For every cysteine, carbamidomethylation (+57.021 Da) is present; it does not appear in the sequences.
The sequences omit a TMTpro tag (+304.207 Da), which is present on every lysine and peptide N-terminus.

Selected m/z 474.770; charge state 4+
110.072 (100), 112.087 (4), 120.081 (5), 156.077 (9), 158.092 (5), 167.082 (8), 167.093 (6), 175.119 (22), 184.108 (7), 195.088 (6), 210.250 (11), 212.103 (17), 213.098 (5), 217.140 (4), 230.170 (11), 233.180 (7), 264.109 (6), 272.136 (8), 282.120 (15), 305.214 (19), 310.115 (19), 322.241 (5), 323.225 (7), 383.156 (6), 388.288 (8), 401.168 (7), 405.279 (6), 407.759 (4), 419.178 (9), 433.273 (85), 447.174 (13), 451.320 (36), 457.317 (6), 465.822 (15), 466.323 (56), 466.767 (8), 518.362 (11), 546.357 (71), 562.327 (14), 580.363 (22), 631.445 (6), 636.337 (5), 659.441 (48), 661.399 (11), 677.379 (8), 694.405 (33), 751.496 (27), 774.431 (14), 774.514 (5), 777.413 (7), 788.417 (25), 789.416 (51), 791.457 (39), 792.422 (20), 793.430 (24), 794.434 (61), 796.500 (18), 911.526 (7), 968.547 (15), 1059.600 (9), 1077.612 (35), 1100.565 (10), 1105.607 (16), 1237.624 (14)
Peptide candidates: {"QLIHN(+0.98)GHPNEK": "99%"}
Elemental formula: C71[13C]14H136N20[15N]4O24 | Theoretical neutral mass: 1895.0510 Da | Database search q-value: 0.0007 | From protein: Spectrin beta chain (LOC103066834, A0A9F2N7W4) | Location: 914-924 | Neutral mass: 1895.051 Da
Interpreted peaks: 451.320 y1, 580.363 y2, 694.405 y3, 791.457 y4, 1100.565 y7, 1237.624 y8, 433.273 b1, 546.357 b2, 659.441 b3, 796.500 b4, 911.526 b5, 968.547 b6, 1105.607 b7, 677.379 y3-17, 774.431 y4-17, 405.279 a1, 518.362 a2, 631.445 a3, 1077.612 a7, 167.093 int. GH-28, 184.108 int. PN-28, 195.088 int. GH, 212.103 int. PN, 310.115 int. HN(+0.98)G, 447.174 int. HN(+0.98)GH, 110.072 imm(H), 305.214 cleaved tag

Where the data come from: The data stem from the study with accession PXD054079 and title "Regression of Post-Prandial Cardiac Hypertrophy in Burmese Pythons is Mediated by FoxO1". Derived from Python bivittatus. Recorded for this sample: material: heart ventricle tissue; mixed: pooled feeding timepoints (TMT multiplex). The digesting enzyme was trypsin. The spectra were recorded on Q Exactive HF-X. Peaks come from MaxQuant's processed lists, in which most multiply charged fragments are given as 1+.